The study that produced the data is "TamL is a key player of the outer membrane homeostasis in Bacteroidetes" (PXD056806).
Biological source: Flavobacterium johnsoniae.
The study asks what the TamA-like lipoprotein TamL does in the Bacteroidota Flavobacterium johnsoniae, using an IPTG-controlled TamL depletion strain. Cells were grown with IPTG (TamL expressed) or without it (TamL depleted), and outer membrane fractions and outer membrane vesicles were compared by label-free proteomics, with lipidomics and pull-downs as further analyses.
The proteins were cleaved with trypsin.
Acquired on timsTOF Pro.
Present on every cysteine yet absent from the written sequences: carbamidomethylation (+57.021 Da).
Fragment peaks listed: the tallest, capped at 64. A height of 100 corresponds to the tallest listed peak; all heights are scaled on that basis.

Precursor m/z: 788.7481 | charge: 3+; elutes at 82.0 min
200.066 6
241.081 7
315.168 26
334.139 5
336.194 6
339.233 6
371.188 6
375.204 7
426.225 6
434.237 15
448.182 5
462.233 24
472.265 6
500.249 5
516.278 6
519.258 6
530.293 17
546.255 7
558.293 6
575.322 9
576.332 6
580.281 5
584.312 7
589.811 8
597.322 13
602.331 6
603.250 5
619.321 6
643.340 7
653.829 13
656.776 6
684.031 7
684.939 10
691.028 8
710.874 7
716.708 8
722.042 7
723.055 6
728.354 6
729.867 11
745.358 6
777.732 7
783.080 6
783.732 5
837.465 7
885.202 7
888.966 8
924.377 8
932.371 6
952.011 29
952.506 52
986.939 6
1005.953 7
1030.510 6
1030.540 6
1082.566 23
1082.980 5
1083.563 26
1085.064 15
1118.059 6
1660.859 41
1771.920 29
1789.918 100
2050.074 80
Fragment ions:
y12²⁺	653.83
y15 +QII	1660.86
y16 +E	1789.92
y17²⁺ +I	952.01
y18 +F	2050.07
y18³⁺	684.03
y19²⁺ +N	1082.57
y19³⁺	722.04
b3 +SLN	315.17
b4 +F	462.23
b5 +I	575.32
y10-H2O	1030.54
y10-NH3²⁺	516.28
y16-H2O	1771.92
b5-NH3	558.29
precursor-NH3³⁺	783.08
internal LNF	375.20
y17²⁺ isotope	952.51
Sequence: SLNFIEQIIEEDVKSGLSNTK
Reliability: 90%
Not ruled out: none
Modified residues: none
Chemical formula: C103H170N26O37
Theoretical neutral mass: 2363.2220 Da
Error: +0.2 ppm
Backbone bonds with an ion: 6 of 20
Protein match: Glutamine--tRNA ligase (SAMN05444388_101932, A0A1M5HN36)
Species: Flavobacterium johnsoniae
Residues whose order the peaks leave open: S1-L2, Q7-I9, E10-K21